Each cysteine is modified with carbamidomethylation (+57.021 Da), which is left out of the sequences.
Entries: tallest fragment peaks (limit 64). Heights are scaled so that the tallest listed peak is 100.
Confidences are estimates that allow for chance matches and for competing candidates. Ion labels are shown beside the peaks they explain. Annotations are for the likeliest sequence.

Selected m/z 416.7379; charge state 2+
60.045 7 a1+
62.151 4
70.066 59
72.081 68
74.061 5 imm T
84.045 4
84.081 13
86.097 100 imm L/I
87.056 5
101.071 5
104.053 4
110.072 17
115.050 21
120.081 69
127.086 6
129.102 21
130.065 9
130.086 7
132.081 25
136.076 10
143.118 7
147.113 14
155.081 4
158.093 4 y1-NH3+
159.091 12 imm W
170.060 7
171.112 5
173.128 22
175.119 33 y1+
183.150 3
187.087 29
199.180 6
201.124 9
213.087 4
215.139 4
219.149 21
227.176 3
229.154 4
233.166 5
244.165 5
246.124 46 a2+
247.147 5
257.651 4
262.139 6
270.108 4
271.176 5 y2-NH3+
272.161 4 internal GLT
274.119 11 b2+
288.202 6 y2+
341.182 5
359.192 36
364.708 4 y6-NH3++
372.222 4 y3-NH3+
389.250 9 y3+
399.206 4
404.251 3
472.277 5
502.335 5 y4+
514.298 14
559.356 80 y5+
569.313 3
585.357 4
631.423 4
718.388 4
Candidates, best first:
#1 SWGLTLR [99%]
PTMs: none; Calculated monoisotopic mass: 831.4603 Da; Error: +1.2 ppm; Cleavages seen: 5 of 6; Taxon: Mus musculus

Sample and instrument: Taxonomy: Mus musculus. Experimental condition: genotype: wild type. Digest: trypsin. The measurements used Q Exactive Plus as the mass spectrometer and HCD for fragmentation.